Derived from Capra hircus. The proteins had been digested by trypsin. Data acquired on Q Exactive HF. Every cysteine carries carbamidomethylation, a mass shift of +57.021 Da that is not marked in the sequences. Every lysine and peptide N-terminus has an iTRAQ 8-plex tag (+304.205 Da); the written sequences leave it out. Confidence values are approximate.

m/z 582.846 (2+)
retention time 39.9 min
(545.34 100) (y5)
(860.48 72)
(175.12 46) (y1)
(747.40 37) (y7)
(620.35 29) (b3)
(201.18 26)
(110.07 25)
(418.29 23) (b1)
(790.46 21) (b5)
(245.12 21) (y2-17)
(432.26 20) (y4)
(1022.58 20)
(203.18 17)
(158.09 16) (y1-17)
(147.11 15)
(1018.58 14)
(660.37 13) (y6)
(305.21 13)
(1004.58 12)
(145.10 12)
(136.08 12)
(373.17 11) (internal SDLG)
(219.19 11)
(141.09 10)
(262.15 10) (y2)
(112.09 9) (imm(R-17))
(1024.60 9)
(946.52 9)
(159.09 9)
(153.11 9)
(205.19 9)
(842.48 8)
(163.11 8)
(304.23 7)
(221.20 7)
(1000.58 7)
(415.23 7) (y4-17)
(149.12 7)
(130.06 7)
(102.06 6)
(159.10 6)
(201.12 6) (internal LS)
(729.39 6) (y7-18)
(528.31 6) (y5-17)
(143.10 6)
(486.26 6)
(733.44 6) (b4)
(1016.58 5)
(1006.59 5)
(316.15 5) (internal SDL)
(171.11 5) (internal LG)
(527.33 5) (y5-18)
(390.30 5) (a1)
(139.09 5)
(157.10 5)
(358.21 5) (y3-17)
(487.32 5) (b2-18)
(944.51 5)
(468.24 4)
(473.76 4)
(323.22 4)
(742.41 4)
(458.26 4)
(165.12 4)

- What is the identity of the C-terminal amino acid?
  The residue is arginine (R).

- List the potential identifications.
  1. ISDLGLSR | near certain, 99%

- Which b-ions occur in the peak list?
  b1, b3, b4 and b5.